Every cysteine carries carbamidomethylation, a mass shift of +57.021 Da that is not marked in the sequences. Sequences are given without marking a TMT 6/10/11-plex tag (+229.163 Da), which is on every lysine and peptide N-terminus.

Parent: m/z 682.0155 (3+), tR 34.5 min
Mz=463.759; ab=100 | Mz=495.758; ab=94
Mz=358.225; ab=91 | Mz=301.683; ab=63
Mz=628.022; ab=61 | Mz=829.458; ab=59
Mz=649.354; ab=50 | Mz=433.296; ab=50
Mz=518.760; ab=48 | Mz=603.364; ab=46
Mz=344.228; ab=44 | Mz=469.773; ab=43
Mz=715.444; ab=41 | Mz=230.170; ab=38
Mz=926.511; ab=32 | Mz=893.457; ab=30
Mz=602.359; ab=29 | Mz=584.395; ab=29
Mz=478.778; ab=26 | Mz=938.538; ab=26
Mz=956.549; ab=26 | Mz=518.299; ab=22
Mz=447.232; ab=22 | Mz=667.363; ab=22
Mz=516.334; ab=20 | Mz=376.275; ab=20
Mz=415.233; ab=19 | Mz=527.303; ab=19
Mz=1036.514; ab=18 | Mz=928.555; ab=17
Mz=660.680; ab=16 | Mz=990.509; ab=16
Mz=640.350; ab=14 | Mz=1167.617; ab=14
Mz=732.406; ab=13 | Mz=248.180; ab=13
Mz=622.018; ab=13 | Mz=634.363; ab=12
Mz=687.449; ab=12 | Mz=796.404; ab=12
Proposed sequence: RFS[Phospho]LPGSPPESM[Oxidation]GK (99%)
Precursor error: -0.9 ppm | Bonds covered: 6 of 13 | Protein: Rab GDP dissociation inhibitor (gdi2, Q7ZVL9) | Protein positions: 55-68 | Species: Danio rerio | Neutral mass: 2043.025 Da | Residues the ladder does not order: R1-S7, S11-M12
Annotation: [(463.759, "y7-CH4SO^2+"), (495.758, "y7^2+"), (358.225, "b4-H3PO4^2+"), (301.683, "b3-H3PO4^2+"), (829.458, "y6-CH4SO"), (649.354, "prec-H3PO4^3+"), (433.296, "y2"), (518.760, "b7-H2O^2+"), (603.364, "y4-CH4SO"), (715.444, "b4-H3PO4"), (230.170, "tag ion"), (926.511, "y7-CH4SO"), (893.457, "y6"), (602.359, "b3-H3PO4"), (478.778, "b7-H3PO4^2+"), (956.549, "b7-H3PO4"), (447.232, "y6^2+"), (667.363, "y4"), (516.334, "y3-CH4SO"), (376.275, "y1"), (415.233, "y6-CH4SO^2+"), (527.303, "b8-H3PO4^2+"), (1036.514, "b7-H2O"), (660.680, "prec-CH4SO^3+"), (990.509, "y7"), (640.350, "b10-H3PO4^2+"), (1167.617, "y10-CH4SO"), (732.406, "y5-CH4SO"), (796.404, "y5")]

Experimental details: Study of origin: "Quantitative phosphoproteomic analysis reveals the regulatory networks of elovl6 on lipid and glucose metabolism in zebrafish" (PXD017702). organism=Danio rerio. The sample: material: liver; extract: IMAC phosphopeptide enrichment; tmt mix: wild type and elovl6 knockout livers. Protein cleavage by trypsin. Fragmentation by HCD; spectra measured on Q Exactive Plus.